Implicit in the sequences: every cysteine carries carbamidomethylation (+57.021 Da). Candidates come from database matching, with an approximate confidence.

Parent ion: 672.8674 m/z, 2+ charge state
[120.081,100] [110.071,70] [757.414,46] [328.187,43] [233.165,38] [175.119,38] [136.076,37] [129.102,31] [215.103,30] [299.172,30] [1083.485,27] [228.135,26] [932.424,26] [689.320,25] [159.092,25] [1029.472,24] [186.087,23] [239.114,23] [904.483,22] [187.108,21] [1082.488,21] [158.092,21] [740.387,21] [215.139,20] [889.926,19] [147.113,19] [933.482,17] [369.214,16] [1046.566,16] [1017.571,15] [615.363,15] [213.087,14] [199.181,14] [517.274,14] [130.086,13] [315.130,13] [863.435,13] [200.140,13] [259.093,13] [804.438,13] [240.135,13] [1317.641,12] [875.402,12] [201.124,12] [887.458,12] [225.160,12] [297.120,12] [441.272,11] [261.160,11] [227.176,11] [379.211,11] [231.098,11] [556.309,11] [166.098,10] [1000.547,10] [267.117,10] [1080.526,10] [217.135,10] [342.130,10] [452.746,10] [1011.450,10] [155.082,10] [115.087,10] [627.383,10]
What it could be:
- NALLEAINHPGPV	0.85
Modified residues: none | Precursor mass error: +0.4 ppm | Matched intensity: 18% | Bond coverage: 6 of 12 | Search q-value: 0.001 | Measured neutral mass: 1343.720 Da
Fragment assignments: y2 = 215.139; y4 = 369.214; y8 = 804.438; y9 = 933.482; y10 = 1046.566; b2 = 186.087; b3 = 299.172; a2 = 158.092; H immonium = 110.071

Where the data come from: The digestion used trypsin. Instrument = Orbitrap Exploris 480; fragmentation = HCD.